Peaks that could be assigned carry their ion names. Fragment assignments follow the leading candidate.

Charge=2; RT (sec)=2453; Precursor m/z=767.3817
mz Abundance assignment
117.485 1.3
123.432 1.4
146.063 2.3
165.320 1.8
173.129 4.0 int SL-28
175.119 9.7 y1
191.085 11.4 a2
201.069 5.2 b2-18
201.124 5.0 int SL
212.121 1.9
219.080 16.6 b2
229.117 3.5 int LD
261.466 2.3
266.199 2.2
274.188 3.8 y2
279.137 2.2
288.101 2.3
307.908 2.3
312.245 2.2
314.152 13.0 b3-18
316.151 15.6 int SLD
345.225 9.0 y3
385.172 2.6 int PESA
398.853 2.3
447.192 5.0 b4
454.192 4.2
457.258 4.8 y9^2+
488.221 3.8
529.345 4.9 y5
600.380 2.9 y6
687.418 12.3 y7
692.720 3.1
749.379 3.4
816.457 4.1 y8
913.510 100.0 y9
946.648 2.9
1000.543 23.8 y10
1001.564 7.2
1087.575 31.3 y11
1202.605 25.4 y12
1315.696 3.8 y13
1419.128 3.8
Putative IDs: {"MSLDSSPESAALAVR": "firm, 99%"}
Modifications: none; Molecular formula: C63H108N18O24S; Calculated mass: 1532.7505 Da; Mass error: -1.0 ppm; Observed mass: 1532.749 Da; Order not fixed by the main ion series: M1-S2, A11-L12

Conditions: Taxon: Homo sapiens. Precursors were fragmented using HCD.